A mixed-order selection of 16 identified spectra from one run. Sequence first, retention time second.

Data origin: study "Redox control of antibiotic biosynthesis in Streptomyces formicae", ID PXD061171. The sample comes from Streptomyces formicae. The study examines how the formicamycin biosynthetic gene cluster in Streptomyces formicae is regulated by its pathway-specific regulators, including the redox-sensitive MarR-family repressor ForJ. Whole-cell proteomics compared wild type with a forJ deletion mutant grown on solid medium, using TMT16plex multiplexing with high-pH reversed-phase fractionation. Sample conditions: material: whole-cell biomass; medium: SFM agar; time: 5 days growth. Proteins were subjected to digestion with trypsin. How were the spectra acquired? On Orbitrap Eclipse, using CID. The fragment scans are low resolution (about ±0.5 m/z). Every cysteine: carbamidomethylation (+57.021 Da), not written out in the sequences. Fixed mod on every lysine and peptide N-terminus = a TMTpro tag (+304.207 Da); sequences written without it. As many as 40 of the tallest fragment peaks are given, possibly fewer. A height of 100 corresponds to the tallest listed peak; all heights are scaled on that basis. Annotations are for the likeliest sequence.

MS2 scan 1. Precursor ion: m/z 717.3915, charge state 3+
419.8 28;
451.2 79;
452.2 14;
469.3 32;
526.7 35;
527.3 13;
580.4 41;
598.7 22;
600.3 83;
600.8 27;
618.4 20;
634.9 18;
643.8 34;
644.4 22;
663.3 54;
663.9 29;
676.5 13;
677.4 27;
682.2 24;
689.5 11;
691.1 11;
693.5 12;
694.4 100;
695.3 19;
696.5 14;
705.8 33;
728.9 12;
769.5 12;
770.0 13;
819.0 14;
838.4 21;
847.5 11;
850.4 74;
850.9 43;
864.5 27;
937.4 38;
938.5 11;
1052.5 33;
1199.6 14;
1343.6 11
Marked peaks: 451.2 y1 +K; 580.4 y2 +E; 694.4 y3 +N; 864.5 y5 +GI; 838.4 b4; 419.8 b4++; 937.4 b5 +V; 469.3 b5++; 1052.5 b6 +D; 526.7 b6++; 1199.6 b7 +F; 600.3 b7++; 643.8 b8++ +S; 1343.6 b9 +G; 728.9 b10++ +I; 850.4 b12++ +NE; 677.4 y3-NH3; 847.5 y5-NH3; 634.9 b8-H2O++; 663.3 b9-H2O++; 598.7 y8-NH3++ or y8-H2O++; 452.2 y1 13C; 695.3 y3 13C; 938.5 b5 13C
Candidate: YQEIVDFSGINEK (0.99)
RT: 83.0 min

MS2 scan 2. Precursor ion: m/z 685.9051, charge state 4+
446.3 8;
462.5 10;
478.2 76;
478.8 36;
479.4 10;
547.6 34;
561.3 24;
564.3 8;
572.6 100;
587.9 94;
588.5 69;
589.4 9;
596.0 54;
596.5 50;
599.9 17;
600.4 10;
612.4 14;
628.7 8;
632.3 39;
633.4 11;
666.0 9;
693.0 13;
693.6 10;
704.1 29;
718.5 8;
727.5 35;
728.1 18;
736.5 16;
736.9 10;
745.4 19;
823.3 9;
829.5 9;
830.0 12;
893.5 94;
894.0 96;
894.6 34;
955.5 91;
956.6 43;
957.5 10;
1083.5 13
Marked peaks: 446.3 y4; 561.3 y5 +D; 632.3 y6 +A; 745.4 y7 +L; 955.5 y9 +PL; 478.2 y9++; 1083.5 y11 +GA; 718.5 y18+++; 588.5 b3 +IAV; 587.9 b6++ +PGK; 693.0 b8++ +PL; 736.5 b9++ +S; 830.0 b10++ +W; 894.0 b12++ +GA; 589.4 b3 13C; 633.4 y6 13C; 956.6 y9 13C
Candidate: IAVPGKPLSWGAPLLADDGVR (0.99)
RT: 92.5 min

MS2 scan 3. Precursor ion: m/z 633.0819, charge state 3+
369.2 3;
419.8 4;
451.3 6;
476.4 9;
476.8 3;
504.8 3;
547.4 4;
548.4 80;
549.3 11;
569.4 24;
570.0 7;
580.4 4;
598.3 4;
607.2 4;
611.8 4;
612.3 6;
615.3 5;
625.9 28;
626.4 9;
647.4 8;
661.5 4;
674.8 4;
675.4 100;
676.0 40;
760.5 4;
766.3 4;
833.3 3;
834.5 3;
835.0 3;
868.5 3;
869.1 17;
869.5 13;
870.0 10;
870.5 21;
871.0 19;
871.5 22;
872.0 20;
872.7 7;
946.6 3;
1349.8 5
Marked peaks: 451.3 y1 +K; 548.4 y2 +P; 647.4 y3 +V; 760.5 y4 +L; 946.6 y6 +GE; 369.2 b1++ +K; 419.8 b2++ +T; 476.4 b3++ +L; 504.8 b4++ +G; 569.4 b5++ +E; 625.9 b6++ +L; 1349.8 b7 +V; 675.4 b7++; 871.5 y5-H2O; 549.3 y2 13C
Candidate: KTLGELVPK (0.99)
RT: 67.4 min

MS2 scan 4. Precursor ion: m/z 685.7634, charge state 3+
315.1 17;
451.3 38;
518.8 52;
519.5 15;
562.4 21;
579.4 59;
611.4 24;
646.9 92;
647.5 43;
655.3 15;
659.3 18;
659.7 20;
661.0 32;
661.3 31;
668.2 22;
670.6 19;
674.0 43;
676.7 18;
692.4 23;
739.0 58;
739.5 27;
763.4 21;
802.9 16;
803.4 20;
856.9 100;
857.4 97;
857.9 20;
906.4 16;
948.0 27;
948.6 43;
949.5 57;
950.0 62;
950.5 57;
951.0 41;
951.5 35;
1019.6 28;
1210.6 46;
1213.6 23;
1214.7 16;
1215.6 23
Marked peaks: 451.3 y1 +K; 579.4 y2 +Q; 692.4 y3 +I; 763.4 y4 +A; 948.6 y6 +NA; 1019.6 y7 +A; 659.7 y10++ +IAD; 518.8 b4++; 611.4 b6++ +AN; 646.9 b7++ +A; 739.0 b9++ +AI; 803.4 b10++ +Q; 562.4 y2-NH3
Candidate: KIADANAAIQK (0.99)
RT: 57.3 min

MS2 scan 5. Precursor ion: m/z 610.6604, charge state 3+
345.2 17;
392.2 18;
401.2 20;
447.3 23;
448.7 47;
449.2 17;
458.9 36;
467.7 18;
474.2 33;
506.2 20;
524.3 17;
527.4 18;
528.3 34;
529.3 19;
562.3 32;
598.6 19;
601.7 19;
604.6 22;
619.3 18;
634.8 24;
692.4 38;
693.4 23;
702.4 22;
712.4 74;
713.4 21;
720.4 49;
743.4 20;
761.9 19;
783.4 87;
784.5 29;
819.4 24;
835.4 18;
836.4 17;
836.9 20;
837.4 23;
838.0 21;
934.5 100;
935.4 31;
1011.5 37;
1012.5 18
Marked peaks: 345.2 y3 +VAR; 474.2 y4 +E; 712.4 y6 +TH; 783.4 y7 +A; 392.2 y7++; 448.7 y8++ +I; 1011.5 y9 +D; 506.2 y9++; 634.8 y12++ +GTV; 692.4 y13++ +D; 447.3 b2 +AA; 562.3 b3 +D; 619.3 b4 +G; 720.4 b5 +T; 819.4 b6 +V; 934.5 b7 +D; 467.7 b7++; 524.3 b8++ +I; 743.4 b12++; 702.4 b5-H2O; 458.9 b7-H2O++; 604.6 prec-H2O+++; 713.4 y6 13C; 784.5 y7 13C; 935.4 b7 13C; 1012.5 y9 13C
Candidate: AADGTVDIATHEVAR (0.99)
RT: 51.0 min

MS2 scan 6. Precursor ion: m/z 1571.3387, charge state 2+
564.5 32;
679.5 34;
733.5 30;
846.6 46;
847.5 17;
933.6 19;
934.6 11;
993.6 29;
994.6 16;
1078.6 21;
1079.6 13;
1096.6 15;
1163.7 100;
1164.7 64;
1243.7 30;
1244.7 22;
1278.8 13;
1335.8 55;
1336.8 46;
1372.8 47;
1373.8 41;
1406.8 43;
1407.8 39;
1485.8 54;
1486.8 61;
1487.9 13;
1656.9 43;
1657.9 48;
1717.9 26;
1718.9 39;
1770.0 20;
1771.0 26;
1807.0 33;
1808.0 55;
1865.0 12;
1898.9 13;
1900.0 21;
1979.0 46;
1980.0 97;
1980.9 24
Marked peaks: 564.5 y2 +LK; 679.5 y3 +D; 993.6 y6 +NTV; 1163.7 y8 +GI; 1278.8 y9 +D; 1335.8 y10 +G; 1406.8 y11 +A; 1656.9 y13 +SY; 1770.0 y14 +L; 1898.9 y15 +E; 733.5 b5; 846.6 b6 +I; 933.6 b7 +S; 1096.6 b8 +Y; 1243.7 b9 +F; 1372.8 b10 +E; 1485.8 b11 +L; 1807.0 b14 +SYA; 1979.0 b16 +GD; 1078.6 b8-H2O; 1717.9 b13-H2O; 1718.9 b13-NH3; 847.5 b6 13C; 934.6 b7 13C; 994.6 y6 13C; 1164.7 y8 13C; 1244.7 b9 13C; 1336.8 y10 13C; 1373.8 b10 13C; 1407.8 y11 13C; 1486.8 b11 13C; 1657.9 y13 13C; 1771.0 y14 13C
Candidate: QTAGAISYFELSYAGDGINTVDLK (0.99)
RT: 95.6 min

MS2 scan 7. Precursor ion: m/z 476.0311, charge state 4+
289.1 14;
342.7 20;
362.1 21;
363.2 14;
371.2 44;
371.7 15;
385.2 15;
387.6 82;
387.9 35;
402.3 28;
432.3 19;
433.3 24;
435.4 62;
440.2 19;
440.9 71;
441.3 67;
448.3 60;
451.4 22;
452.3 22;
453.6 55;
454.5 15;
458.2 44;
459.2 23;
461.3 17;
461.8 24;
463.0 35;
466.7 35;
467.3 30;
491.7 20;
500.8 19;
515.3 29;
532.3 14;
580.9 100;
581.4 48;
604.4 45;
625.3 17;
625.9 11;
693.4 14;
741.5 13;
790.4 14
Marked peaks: 289.1 y3 +GGR; 402.3 y4 +I; 515.3 y5 +L; 532.3 y10++; 580.9 y11++ +P; 387.6 y11+++; 604.4 b3 +LAD; 741.5 b4 +H; 371.2 b4++; 448.3 b6++ +PG; 625.3 b9++ +IQL; 463.0 b10+++ +H; 500.8 b11+++ +L; 385.2 y4-NH3; 461.3 a2
Candidate: LADHPGIQLHLIGGR (0.99)
RT: 70.7 min

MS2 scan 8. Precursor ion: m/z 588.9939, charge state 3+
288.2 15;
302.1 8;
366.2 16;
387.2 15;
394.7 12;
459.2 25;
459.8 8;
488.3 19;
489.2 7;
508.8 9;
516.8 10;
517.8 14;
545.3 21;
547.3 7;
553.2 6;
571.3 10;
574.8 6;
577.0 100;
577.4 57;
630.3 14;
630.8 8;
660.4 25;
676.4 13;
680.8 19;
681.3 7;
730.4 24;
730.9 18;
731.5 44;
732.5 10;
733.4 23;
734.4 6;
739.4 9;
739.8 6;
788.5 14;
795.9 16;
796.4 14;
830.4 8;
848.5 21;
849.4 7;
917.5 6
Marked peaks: 288.2 y2 +LR; 387.2 y3 +V; 488.3 y4 +T; 676.4 y6 +ST; 733.4 y7 +G; 848.5 y8 +D; 517.8 y10++ +GE; 553.2 y11++ +A; 547.3 b2 +IE; 660.4 b3 +L; 731.5 b4 +A; 788.5 b5 +G; 917.5 b6 +E; 516.8 b7++ +D; 545.3 b8++ +G; 739.4 b12++; 795.9 b13++ +L; 830.4 y8-H2O; 630.3 b10-H2O++; 680.8 b11-H2O++; 730.4 b12-H2O++; 732.5 b4 13C; 734.4 y7 13C; 849.4 y8 13C
Candidate: IELAGEDGSTTVLR (0.99)
RT: 70.7 min

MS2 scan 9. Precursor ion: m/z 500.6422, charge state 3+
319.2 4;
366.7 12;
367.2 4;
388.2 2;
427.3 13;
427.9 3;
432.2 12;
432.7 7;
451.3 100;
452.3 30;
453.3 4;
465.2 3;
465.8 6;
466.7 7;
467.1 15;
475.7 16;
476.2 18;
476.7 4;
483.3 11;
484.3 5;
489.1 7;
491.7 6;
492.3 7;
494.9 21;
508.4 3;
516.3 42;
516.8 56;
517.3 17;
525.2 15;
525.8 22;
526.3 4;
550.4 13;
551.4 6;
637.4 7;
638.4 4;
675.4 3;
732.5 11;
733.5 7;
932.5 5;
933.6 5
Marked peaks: 451.3 y1 +K; 550.4 y2 +V; 637.4 y3 +S; 319.2 y3++; 675.4 b4; 732.5 b5 +G; 366.7 b5++; 432.2 b6++ +M; 476.2 b7++ +S; 525.8 b8++ +V; 516.3 b8-H2O++; 494.9 prec-H2O+++; 452.3 y1 13C; 551.4 y2 13C; 638.4 y3 13C
Candidate: LSGLGMSVK (0.99)
RT: 74.0 min

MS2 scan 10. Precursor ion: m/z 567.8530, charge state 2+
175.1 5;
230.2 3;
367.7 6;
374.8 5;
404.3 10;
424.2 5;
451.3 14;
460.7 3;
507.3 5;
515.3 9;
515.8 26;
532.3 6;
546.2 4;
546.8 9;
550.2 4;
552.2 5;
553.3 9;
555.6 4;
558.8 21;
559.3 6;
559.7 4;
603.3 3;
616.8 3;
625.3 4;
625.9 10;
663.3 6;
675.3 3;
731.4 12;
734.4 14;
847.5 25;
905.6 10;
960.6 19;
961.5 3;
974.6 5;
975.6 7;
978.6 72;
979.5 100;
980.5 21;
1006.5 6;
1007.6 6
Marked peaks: 175.1 y1 +R; 603.3 y5; 731.4 y6 +Q; 404.3 b1 +V; 532.3 b2 +Q; 663.3 b3 +M; 734.4 b4 +A; 847.5 b5 +L; 960.6 b6 +I; 515.3 b2-NH3; 558.8 prec-H2O++; 961.5 b6 13C
Candidate: VQMALIR (0.99)
RT: 70.0 min

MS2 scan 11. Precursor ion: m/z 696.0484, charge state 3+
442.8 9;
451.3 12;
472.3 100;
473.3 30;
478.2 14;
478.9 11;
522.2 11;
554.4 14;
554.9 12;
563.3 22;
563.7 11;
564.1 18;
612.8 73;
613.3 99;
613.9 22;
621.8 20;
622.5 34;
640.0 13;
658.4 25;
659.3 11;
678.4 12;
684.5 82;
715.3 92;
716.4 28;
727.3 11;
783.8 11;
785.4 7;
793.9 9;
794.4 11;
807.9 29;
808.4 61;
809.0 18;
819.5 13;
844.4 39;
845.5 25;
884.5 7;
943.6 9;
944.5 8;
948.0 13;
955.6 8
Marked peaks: 472.3 y4; 658.4 y5 +W; 715.3 y6 +G; 844.4 y7 +E; 943.6 y8 +V; 785.4 b4; 884.5 b5 +V; 955.6 b6 +A; 621.8 b9++ +STV; 808.4 b12++ +EGW; 563.3 b8-H2O++; 612.8 b9-H2O++; 473.3 y4 13C; 659.3 y5 13C; 716.4 y6 13C; 845.5 y7 13C
Candidate: YVAFVASTVEGWPTVR (0.99)
RT: 98.5 min

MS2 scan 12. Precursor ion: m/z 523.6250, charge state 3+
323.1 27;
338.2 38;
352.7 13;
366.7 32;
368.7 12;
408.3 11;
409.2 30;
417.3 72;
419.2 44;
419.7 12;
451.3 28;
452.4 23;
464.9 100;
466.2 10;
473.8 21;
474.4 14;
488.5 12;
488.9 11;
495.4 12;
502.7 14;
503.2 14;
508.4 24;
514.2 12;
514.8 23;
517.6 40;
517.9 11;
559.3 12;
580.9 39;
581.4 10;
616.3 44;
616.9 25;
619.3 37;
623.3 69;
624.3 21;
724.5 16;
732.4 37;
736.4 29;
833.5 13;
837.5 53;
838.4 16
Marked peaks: 338.2 y2 +YR; 409.2 y3 +A; 508.4 y4 +V; 623.3 y5 +D; 736.4 y6 +I; 368.7 y6++; 837.5 y7 +T; 419.2 y7++; 619.3 b3 +EQG; 732.4 b4 +I; 833.5 b5 +T; 417.3 b5++; 473.8 b6++ +I; 580.9 b8++ +DV; 616.3 b9++ +A; 408.3 b5-H2O++; 464.9 b6-H2O++; 517.6 prec-H2O+++; 624.3 y5 13C; 838.4 y7 13C
Candidate: EQGITIDVAYR (0.99)
RT: 67.6 min

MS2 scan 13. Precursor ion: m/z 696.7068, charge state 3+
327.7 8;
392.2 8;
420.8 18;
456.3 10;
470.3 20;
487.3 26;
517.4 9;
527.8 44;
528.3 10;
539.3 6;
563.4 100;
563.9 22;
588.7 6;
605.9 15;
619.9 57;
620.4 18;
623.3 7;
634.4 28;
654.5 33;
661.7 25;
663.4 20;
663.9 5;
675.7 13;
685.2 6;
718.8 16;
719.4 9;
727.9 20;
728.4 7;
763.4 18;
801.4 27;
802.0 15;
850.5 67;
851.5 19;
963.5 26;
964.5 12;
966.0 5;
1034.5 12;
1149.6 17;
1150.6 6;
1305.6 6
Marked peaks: 487.3 y4; 634.4 y5 +F; 763.4 y6 +E; 850.5 y7 +S; 963.5 y8 +I; 1034.5 y9 +A; 1149.6 y10 +D; 1305.6 y12 +GV; 517.4 b2 +LV; 654.5 b3 +H; 327.7 b3++; 392.2 b4++ +E; 420.8 b5++ +G; 527.8 b7++ +VD; 563.4 b8++ +A; 619.9 b9++ +I; 663.4 b10++ +S; 727.9 b11++ +E; 801.4 b12++ +F; 718.8 b11-H2O++; 470.3 y4-NH3 or b6++; 851.5 y7 13C; 964.5 y8 13C; 1150.6 y10 13C
Candidate: LVHEGVDAISEFPTNR (0.99)
RT: 72.8 min

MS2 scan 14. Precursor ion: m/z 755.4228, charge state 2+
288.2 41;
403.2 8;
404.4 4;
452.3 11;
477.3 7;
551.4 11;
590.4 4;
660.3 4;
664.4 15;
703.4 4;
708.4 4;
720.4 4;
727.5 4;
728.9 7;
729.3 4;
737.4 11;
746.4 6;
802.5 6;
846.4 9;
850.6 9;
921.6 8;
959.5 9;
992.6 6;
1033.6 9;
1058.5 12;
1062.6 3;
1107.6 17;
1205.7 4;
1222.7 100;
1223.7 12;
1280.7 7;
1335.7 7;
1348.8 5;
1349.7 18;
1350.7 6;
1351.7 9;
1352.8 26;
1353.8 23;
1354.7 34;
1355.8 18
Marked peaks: 288.2 y2 +IR; 403.2 y3 +D; 660.3 y6 +AAD; 846.4 y7 +W; 959.5 y8 +L; 1058.5 y9 +V; 452.3 b1 +F; 551.4 b2 +V; 664.4 b3 +L; 850.6 b4 +W; 921.6 b5 +A; 992.6 b6 +A; 1107.6 b7 +D; 1222.7 b8 +D; 1335.7 b9 +I; 1205.7 b8-NH3; 746.4 prec-H2O++; 1223.7 b8 13C
Candidate: FVLWAADDIR (0.99)
RT: 95.7 min

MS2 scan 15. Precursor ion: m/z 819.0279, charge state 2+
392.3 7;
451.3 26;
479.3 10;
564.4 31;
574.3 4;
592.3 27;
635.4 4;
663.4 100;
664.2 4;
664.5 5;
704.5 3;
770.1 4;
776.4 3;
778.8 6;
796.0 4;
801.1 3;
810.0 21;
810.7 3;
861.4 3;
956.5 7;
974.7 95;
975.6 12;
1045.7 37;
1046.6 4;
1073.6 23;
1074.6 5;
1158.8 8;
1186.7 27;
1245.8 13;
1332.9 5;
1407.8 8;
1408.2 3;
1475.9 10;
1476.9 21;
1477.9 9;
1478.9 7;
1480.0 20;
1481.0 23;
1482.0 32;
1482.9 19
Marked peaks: 776.4 y4; 974.7 y6 +PT; 1045.7 y7 +A; 1245.8 y9 +SI; 392.3 b1 +S; 479.3 b2 +S; 592.3 b3 +I; 861.4 b6 +APT; 1073.6 b8 +IV; 1186.7 b9 +L; 574.3 b3-H2O; 635.4 a4; 451.3 y1 or a2; 564.4 y2 or a3; 663.4 b4 or y3; 810.0 prec-H2O++; 975.6 y6 13C; 1046.6 y7 13C; 1074.6 b8 13C
Candidate: SSIAPTIVLK (0.99)
RT: 76.9 min

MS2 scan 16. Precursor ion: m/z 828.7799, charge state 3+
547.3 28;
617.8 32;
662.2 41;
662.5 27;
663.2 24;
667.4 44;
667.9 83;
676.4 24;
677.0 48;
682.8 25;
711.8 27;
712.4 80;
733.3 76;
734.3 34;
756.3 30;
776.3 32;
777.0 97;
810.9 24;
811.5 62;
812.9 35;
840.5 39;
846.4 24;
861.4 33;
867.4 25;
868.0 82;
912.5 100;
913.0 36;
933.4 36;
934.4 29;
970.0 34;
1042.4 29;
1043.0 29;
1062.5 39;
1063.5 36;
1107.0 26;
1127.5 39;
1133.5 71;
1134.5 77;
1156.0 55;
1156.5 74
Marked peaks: 547.3 y5; 662.2 y6 +D; 733.3 y7 +A; 846.4 y8 +L; 933.4 y9 +S; 1062.5 y10 +E; 1133.5 y11 +A; 667.4 y13++ +TV; 840.5 b5; 676.4 b10++; 712.4 b11++ +A; 776.3 b12++ +E; 912.5 b15++ +SLA; 970.0 b16++ +D; 1127.5 b19++ +SLD; 1156.0 b20++ +G; 810.9 b13-H2O++; 867.4 b14-H2O++; 734.3 y7 13C
Candidate: EHVGLPLTTVAESLADSLDGR (0.99)
RT: 100.2 min